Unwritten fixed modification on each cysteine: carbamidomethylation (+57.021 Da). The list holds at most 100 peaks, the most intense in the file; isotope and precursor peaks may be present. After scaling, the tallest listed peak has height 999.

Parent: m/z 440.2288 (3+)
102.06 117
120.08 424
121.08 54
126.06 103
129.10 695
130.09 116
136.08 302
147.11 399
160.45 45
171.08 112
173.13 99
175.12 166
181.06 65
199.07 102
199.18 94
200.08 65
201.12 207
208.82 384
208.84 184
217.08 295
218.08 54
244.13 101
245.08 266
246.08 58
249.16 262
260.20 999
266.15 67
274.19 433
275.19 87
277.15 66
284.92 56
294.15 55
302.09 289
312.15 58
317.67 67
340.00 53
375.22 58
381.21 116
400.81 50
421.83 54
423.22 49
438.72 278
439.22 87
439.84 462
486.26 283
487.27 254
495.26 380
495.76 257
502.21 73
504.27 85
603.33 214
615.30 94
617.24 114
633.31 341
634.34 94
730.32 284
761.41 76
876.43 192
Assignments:
| m/z | ion |
|---|---|
| 260.20 | y2 |
| 129.10 | y1-H2O |
| 147.11 | y1 |
| 495.26 | y8²⁺ |
| 633.31 | y5 |
| 217.08 | b2 |
| 245.08 | int ED |
| 495.76 | y8²⁺ M+1 |
| 201.12 | int SL |
| 876.43 | y7 |
| 102.06 | a1 |
| 381.21 | y6²⁺ |
| 130.09 | y1-NH3 |
| 199.07 | b2-H2O |
| 244.13 | int DK |
| 173.13 | int SL-CO |
| 615.30 | y5-H2O |
| 504.27 | y4 |
| 502.21 | int DKEE |
| 246.08 | int ED M+1 |
| 375.22 | y3 |
| 312.15 | b3-H2O |
| 218.08 | b2 M+1 |
Rank 1: ESLLDKEEDLK (0.99)
Chemical formula: C56H95N13O23 | Error: -1.4 ppm | Explained intensity: 47% | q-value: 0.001 | Neutral mass: 1317.665 Da | Residues the ladder does not order: E1-S2

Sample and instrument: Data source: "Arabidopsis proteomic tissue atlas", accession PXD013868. The sample comes from Arabidopsis thaliana. The sample: strain: Columbia-0; genotype: wild type. Protease for the digest: trypsin. The instrument in this experiment was Q Exactive HF; ions were fragmented by HCD.